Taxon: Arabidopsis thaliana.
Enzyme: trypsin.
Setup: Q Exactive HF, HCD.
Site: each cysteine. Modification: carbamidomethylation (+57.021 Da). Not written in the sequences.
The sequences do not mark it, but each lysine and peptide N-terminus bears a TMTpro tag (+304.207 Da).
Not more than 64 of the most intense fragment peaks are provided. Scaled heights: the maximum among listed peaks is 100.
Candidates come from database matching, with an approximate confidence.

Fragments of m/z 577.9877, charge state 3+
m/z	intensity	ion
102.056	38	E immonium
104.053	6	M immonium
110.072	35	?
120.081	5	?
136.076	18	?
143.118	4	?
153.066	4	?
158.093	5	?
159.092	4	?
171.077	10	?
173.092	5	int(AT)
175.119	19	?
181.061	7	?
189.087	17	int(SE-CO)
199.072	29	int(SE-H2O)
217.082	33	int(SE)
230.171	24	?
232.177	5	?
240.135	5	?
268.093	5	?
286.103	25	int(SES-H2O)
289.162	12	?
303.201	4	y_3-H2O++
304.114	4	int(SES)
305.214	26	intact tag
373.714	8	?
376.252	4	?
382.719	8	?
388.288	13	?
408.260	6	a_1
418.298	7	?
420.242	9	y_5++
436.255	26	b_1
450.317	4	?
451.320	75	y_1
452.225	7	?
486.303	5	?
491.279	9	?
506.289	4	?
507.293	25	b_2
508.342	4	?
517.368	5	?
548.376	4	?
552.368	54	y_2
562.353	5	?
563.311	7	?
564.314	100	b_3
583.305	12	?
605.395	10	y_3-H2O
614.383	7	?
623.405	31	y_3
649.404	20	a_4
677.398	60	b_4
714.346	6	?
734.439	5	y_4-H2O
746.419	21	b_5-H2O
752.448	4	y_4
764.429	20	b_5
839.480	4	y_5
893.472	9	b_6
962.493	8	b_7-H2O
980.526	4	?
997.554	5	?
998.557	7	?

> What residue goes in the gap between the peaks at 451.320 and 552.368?
Taking the difference yields 101.048, in agreement with threonine (T), residue mass 101.048.

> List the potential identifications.
MAGISESEATK (high, 99%)

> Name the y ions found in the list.
y1, y2, y3, y4 and y5.

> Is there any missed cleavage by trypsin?
No.

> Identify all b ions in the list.
b1, b2, b3, b4, b5 and b6.

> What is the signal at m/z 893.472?
The ion at m/z 893.472 is b_6, corresponding to the first 6 residues (MAGISE), charge 1+.